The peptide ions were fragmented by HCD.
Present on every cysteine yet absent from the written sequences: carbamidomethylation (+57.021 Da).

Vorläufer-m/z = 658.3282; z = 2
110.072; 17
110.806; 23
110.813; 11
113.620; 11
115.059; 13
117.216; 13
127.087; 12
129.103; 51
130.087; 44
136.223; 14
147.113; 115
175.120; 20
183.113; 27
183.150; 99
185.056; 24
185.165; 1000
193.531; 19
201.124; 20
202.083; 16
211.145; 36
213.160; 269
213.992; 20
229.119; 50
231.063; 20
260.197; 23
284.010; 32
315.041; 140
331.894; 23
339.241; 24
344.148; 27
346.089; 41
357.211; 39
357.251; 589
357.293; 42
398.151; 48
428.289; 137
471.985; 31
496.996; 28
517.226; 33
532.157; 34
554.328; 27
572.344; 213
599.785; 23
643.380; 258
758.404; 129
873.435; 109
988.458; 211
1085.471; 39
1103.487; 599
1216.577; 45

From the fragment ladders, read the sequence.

Precursor: m/z 658.3282; charge: 2+; neutral mass: 1314.642 Da.

Start at 19.018 (water plus a proton) and follow the y series from the C-terminus:
y1 147.113: +128.095 = K
y2 260.197: +113.084 = L/I
y3 357.251: +97.054 = P
y4 428.289: +71.038 = A
y6 572.344: +144.055 = a gap that may be G + S (this step gives no order)
y7 643.380: +71.036 = A
y8 758.404: +115.024 = D
y9 873.435: +115.031 = D
y10 988.458: +115.023 = D
y11 1103.487: +115.029 = D
y12 1216.577: +113.090 = L/I
MH+ minus the last y ion: 99.07 = V

Sequence with mass gaps: VLDDDDA(144.055 Da)APLK. Each L may be isoleucine.

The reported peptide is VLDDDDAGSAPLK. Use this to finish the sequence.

144.055 Da is GS, whose residues add up to 144.053.
The peptide's calculated mass is 1314.630 Da.

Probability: 90%
Fragment matches: 129.103: y(1)-H2O, 130.087: y(1)-NH3, 147.113: y(1), 183.150: int(PL-CO), 185.165: a(2), 201.124: int(LD-CO), 211.145: int(PL), 213.160: b(2), 229.119: int(LD), 231.063: int(DD), 260.197: y(2), 339.241: y(3)-H2O, 344.148: int(LDD), 346.089: int(DDD), 357.251: y(3), 428.289: y(4), 554.328: y(6)-H2O, 572.344: y(6), 599.785: y(12)-H2O^2, 643.380: y(7), 758.404: y(8), 873.435: y(9), 988.458: y(10), 1085.471: y(11)-H2O, 1103.487: y(11), 1216.577: y(12)